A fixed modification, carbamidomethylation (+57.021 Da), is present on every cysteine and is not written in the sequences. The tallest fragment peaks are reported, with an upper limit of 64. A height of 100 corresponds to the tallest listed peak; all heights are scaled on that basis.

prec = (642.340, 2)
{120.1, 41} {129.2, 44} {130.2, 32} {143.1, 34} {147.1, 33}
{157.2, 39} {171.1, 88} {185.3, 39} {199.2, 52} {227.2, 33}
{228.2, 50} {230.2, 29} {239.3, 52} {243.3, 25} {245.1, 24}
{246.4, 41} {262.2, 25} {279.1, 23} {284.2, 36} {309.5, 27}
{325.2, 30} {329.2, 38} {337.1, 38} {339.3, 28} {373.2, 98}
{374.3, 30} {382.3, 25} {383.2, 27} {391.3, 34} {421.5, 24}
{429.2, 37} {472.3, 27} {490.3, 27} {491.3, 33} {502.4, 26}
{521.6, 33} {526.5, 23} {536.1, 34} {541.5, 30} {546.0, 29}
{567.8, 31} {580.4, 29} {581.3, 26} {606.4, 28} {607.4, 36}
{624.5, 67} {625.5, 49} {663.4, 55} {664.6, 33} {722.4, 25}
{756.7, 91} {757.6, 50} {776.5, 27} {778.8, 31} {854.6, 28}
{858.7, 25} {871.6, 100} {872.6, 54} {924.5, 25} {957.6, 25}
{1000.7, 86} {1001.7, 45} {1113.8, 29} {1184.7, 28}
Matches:
1) VALEDGGPWLAR (0.99)
Mods: none
Molecular formula: C58H90N16O17
Calculated monoisotopic mass: 1282.6670 Da
Bonds covered: 6 of 11
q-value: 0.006
Source protein: cysteine-S-conjugate beta-lyase (DR_1452, Q9RUD5)
Protein's organism: Deinococcus radiodurans
Stretches of unproven order: G6-L10, A11-R12
Explained peaks: {"a2": 143.1, "y1-H2O": 157.2, "b2": 171.1, "y2-H2O": 228.2, "y2": 246.4, "b3": 284.2, "y5-H2O or b7-H2O": 624.5, "y7": 756.7, "y7 13C": 757.6, "y8-NH3": 854.6, "y8": 871.6, "y8 13C": 872.6, "y9": 1000.7, "y9 13C": 1001.7, "y10": 1113.8, "y11": 1184.7}

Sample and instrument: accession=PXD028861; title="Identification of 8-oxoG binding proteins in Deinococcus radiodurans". Derived from Deinococcus radiodurans R1 = ATCC 13939 = DSM 20539. The study searches for proteins in Deinococcus radiodurans that preferentially bind RNA carrying the oxidative lesion 8-oxoG. Whole-cell lysates were pulled down with biotinylated RNA oligonucleotides carrying 8-oxoG or unmodified guanine, and the bound proteins were identified by LC-MS/MS and compared between the two baits. Proteolysis: trypsin. Fragmentation used: HCD. Fragment m/z values are accurate only to about 0.5.